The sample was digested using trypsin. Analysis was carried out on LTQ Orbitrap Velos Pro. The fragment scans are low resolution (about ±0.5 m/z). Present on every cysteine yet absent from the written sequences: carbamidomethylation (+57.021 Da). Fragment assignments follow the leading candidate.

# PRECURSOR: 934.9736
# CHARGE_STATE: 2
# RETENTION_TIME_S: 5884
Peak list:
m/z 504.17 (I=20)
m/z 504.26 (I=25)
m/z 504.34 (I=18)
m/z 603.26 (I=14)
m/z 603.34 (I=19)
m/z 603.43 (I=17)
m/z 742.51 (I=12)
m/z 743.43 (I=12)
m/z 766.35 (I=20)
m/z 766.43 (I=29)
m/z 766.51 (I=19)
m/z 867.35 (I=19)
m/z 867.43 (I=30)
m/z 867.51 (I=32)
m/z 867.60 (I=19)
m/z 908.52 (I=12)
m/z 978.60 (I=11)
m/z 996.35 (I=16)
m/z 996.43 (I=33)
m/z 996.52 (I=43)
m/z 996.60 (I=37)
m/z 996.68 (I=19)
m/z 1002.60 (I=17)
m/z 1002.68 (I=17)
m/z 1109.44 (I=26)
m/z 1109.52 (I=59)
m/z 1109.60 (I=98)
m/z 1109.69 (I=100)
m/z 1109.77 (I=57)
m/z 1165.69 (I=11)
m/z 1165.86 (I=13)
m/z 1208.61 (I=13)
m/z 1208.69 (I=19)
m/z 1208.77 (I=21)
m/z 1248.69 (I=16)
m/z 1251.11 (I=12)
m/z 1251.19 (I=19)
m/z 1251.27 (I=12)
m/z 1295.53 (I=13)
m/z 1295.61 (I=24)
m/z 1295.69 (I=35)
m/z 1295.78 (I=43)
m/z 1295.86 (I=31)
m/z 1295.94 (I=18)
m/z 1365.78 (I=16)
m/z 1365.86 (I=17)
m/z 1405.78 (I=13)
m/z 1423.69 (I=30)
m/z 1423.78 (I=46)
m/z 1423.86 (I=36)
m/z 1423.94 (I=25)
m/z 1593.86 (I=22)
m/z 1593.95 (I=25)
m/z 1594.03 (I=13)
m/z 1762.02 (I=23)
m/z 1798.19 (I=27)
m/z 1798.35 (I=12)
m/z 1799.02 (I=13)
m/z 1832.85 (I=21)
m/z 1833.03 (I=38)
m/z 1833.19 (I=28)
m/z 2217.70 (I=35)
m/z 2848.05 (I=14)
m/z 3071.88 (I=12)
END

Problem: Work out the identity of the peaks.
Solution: y5 = 504.26, y6 = 603.34, y7 = 766.43, y8 = 867.51, y9 = 996.52, y10 = 1109.69, y11 = 1208.77, y12 = 1295.78, y13 = 1423.78, y15 = 1593.95, b9 = 1002.60, b12 = 1365.86, y9-H2O = 978.60, b7-H2O = 742.51, b7-NH3 = 743.43, b11-H2O = 1248.69, b13-NH3 or y13-H2O = 1405.78

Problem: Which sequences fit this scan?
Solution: FQGIQSVLETYVGNDAK (0.99)

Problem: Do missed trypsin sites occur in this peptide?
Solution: No site was missed.